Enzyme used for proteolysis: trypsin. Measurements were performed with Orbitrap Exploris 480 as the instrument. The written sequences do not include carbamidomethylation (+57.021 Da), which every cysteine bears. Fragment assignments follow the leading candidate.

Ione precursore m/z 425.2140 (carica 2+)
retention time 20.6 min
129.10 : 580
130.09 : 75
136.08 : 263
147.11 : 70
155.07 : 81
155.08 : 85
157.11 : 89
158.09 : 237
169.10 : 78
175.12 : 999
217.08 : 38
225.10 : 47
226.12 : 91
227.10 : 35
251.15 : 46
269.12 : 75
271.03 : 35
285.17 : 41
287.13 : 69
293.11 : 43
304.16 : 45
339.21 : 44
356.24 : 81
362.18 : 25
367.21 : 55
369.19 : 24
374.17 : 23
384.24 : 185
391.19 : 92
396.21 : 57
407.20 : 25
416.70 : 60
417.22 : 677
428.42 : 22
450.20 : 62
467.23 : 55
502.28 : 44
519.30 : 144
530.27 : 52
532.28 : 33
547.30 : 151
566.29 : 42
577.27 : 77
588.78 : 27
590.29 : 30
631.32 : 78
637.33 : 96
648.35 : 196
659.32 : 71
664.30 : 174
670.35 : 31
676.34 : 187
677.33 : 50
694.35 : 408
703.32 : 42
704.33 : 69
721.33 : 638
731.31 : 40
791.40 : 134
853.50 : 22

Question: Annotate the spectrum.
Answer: 175.12 y1 | 304.16 y2 | 391.19 y3 | 577.27 y4 | 664.30 y5 | 721.33 y6 | 157.11 y1-H2O | 158.09 y1-NH3 | 287.13 y2-NH3 | 374.17 y3-NH3 | 703.32 y6-H2O | 169.10 b2-NH3 | 416.70 precursor-NH3++

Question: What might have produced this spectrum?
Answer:
  KGSWSER (99%)

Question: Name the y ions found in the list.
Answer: y1, y2, y3, y4, y5 and y6.

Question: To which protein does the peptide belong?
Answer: Dedicator of cytokinesis protein 7 (DOCK7, Q96N67, Homo sapiens), residues 430 to 436 (not unique: other genes encoding it, 1).